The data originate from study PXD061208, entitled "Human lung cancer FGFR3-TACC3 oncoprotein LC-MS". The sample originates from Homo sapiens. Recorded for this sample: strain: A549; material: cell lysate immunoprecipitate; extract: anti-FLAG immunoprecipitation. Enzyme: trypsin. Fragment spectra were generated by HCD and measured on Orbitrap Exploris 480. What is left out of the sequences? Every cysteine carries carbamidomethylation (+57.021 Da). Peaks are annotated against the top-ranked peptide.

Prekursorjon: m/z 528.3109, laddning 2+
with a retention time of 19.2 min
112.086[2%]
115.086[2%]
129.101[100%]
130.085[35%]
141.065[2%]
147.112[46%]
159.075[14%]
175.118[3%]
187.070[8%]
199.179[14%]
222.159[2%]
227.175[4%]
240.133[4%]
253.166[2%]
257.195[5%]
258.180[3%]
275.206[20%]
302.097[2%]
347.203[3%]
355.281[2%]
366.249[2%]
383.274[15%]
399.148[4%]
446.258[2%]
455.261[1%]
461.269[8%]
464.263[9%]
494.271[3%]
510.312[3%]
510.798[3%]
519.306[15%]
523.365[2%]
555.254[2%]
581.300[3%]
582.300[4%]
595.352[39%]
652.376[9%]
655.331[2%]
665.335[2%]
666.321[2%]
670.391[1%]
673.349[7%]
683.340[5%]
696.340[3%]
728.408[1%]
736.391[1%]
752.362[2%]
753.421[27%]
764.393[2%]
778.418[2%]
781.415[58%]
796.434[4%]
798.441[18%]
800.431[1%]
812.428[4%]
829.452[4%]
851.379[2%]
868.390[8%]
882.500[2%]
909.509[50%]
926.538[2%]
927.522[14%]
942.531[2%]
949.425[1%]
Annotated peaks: 112.086: Imm-R-NH3 | 129.101: y1-H2O | 130.085: y1-NH3 | 147.112: y1 | 159.075: int. GE-CO | 187.070: int. GE | 199.179: a2 | 227.175: b2 | 257.195: y2-H2O | 258.180: y2-NH3 | 275.206: y2 | 302.097: int. DGE | 355.281: a3 | 366.249: b3-NH3 | 383.274: b3 | 399.148: int. PDGE | 446.258: b8-H2O++ | 455.261: b8++ | 461.269: y4 | 519.306: precursor-H2O++ | 595.352: b5 | 652.376: b6 | 655.331: y6-H2O | 673.349: y6 | 753.421: a7 | 764.393: b7-NH3 | 781.415: b7 | 812.428: y7-NH3 | 829.452: y7 | 909.509: b8 | 942.531: y8
Likeliest peptide: LIRPDGEKK (confidence 99%)
PTMs: none; Explained intensity: 81%; Bonds covered: 7 of 8; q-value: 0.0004; Peptide ends: one end was not made by the enzyme